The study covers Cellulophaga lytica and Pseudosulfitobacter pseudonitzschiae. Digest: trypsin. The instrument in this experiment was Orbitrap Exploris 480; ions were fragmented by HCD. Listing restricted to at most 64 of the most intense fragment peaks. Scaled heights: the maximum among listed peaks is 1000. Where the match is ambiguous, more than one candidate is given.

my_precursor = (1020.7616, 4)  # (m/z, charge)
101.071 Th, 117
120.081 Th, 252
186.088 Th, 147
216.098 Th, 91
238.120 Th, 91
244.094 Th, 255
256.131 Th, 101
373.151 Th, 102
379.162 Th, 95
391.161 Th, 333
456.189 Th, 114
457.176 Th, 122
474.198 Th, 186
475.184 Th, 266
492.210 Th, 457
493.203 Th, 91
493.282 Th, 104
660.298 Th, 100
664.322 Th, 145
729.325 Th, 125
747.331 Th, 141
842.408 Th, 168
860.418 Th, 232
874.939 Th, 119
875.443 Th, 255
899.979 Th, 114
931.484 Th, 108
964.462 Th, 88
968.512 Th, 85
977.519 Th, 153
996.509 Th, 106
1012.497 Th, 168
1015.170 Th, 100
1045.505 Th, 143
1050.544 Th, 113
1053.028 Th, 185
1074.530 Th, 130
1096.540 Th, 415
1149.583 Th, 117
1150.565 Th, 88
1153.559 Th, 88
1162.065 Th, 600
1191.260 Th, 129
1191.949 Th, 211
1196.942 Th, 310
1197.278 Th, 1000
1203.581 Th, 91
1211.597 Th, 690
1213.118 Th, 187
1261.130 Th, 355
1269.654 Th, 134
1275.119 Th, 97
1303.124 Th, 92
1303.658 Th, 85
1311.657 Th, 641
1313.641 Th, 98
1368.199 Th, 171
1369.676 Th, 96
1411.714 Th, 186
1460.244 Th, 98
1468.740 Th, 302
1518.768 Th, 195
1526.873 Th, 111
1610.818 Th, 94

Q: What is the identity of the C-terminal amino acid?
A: Lysine, written K.

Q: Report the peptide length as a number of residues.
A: It contains 37 residues.

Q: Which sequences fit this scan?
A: QDFTPASIGQVNSLTVVMSNELWEGKVGDNVRDQFAK
Est. probability: 99%

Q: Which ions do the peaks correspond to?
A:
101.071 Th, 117 a1
120.081 Th, 252 imm. F
186.088 Th, 147 internal GQ
216.098 Th, 91 a2
238.120 Th, 91 internal PAS-H2O
244.094 Th, 255 b2
256.131 Th, 101 internal PAS
373.151 Th, 102 b3-H2O
379.162 Th, 95 ?
391.161 Th, 333 b3
456.189 Th, 114 ?
457.176 Th, 122 ?
474.198 Th, 186 b4-H2O
475.184 Th, 266 b4-NH3
492.210 Th, 457 b4
493.203 Th, 91 ?
493.282 Th, 104 y4
660.298 Th, 100 b6
664.322 Th, 145 ?
729.325 Th, 125 b7-H2O
747.331 Th, 141 b7
842.408 Th, 168 b8-H2O
860.418 Th, 232 b8
874.939 Th, 119 y15++
875.443 Th, 255 ?
899.979 Th, 114 ?
931.484 Th, 108 y16++
964.462 Th, 88 ?
968.512 Th, 85 ?
977.519 Th, 153 y8
996.509 Th, 106 ?
1012.497 Th, 168 ?
1015.170 Th, 100 ?
1045.505 Th, 143 b10
1050.544 Th, 113 ?
1053.028 Th, 185 y18++
1074.530 Th, 130 y9-H2O
1096.540 Th, 415 y19++
1149.583 Th, 117 y10
1150.565 Th, 88 ?
1153.559 Th, 88 y20-NH3++
1162.065 Th, 600 y20++
1191.260 Th, 129 ?
1191.949 Th, 211 ?
1196.942 Th, 310 y33+++
1197.278 Th, 1000 y33+++ M+1
1203.581 Th, 91 ?
1211.597 Th, 690 y21++
1213.118 Th, 187 ?
1261.130 Th, 355 y22++
1269.654 Th, 134 ?
1275.119 Th, 97 ?
1303.124 Th, 92 ?
1303.658 Th, 85 ?
1311.657 Th, 641 y23++
1313.641 Th, 98 ?
1368.199 Th, 171 y24++
1369.676 Th, 96 ?
1411.714 Th, 186 y25++
1460.244 Th, 98 ?
1468.740 Th, 302 y26++
1518.768 Th, 195 ?
1526.873 Th, 111 ?
1610.818 Th, 94 y29++

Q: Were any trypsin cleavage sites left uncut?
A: No cut occurred after K26 and R32, so the count is 2.

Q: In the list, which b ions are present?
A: b2, b3, b4, b6, b7, b8 and b10.